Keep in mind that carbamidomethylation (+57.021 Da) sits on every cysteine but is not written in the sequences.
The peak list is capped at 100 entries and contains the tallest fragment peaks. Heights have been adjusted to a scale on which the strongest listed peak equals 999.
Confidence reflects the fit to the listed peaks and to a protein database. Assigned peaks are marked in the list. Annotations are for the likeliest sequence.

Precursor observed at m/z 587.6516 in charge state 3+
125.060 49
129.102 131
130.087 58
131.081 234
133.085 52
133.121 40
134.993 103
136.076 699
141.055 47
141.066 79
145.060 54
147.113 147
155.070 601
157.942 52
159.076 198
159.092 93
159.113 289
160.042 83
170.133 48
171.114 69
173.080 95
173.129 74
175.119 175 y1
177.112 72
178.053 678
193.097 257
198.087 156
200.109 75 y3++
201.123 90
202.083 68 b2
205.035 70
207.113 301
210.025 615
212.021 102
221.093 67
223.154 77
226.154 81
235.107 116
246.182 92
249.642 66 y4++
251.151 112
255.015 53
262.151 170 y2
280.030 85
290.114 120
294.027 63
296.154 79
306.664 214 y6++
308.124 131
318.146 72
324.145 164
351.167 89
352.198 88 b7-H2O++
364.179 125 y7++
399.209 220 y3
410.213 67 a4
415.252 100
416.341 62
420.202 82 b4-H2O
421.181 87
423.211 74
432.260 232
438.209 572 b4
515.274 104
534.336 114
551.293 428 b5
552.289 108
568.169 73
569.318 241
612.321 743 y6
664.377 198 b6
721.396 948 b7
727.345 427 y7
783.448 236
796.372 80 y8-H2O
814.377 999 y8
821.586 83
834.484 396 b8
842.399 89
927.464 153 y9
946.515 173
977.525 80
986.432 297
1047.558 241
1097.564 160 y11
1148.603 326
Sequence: [Carbamyl]-GTVHLIGLLSDGGVHSR
Match probability: 65%

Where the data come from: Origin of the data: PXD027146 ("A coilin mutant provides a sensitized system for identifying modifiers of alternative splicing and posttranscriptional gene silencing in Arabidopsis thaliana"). Organism(s): Arabidopsis thaliana. Conditions of this sample: strain: Col-0; material: seedlings; time: 2 weeks old. Cleavage enzyme: trypsin. Fragmentation: HCD; instrument: Q Exactive.